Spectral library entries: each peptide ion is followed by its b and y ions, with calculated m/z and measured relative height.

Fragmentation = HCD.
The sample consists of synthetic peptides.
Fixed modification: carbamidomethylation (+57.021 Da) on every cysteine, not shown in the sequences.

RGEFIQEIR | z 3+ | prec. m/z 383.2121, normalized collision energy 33
[175.119,45] = y1
[214.130,4] = b2
[288.203,55] = y2
[343.172,82] = b3
[417.246,28] = y3
[490.241,100] = b4
[545.304,57] = y4
[603.325,13] = b5
[658.388,3] = y5
[731.383,1] = b6

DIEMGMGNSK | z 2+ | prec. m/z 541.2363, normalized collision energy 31
[147.113,4] = y1
[229.118,70] = b2
[234.145,11] = y2
[268.628,1] = y5^2
[297.139,2] = y6^2
[348.188,9] = y3
[358.161,36] = b3
[362.659,1] = y7^2
[405.209,42] = y4
[427.181,1] = y8^2
[483.723,1] = y9^2
[489.201,1] = b4
[536.250,16] = y5
[546.223,2] = b5
[593.271,96] = y6
[724.312,80] = y7
[853.354,100] = y8

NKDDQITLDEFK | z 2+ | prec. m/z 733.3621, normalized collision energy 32
[147.113,100] = y1
[243.145,19] = b2
[294.181,70] = y2
[358.172,23] = b3
[423.224,26] = y3
[473.199,23] = b4
[538.251,33] = y4
[651.335,25] = y5
[676.341,23] = y11^2
[752.383,57] = y6
[865.467,22] = y7
[993.525,20] = y8
[1108.552,29] = y9
[1223.579,91] = y10

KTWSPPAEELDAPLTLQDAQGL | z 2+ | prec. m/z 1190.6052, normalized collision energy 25
[317.182,32] = y3
[503.246,77] = y5
[631.305,55] = y6
[845.436,28] = y8
[897.446,28] = b8
[939.486,28] = b17^2
[996.999,36] = b18^2
[1026.489,26] = b9
[1032.518,42] = b19^2
[1055.573,100] = y10
[1096.547,63] = b20^2
[1125.058,99] = b21^2
[1139.573,24] = b10
[1254.600,30] = b11
[1325.637,82] = b12

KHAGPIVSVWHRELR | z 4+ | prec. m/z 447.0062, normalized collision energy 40
[113.071,3] = b3^3
[132.078,4] = b4^3
[175.119,58] = y1
[197.614,2] = b4^2
[246.140,22] = b5^2
[266.161,14] = b2
[287.177,2] = y4^2
[288.203,53] = y2
[302.682,2] = b6^2
[337.198,6] = b3
[355.706,13] = y5^2
[394.220,31] = b4
[417.246,11] = y3
[448.746,31] = y6^2
[491.272,9] = b5
[498.280,15] = y7^2
[541.796,100] = y8^2
[591.331,58] = y9^2
[604.357,24] = b6
[647.873,7] = y10^2
[710.406,4] = y5
[896.485,3] = y6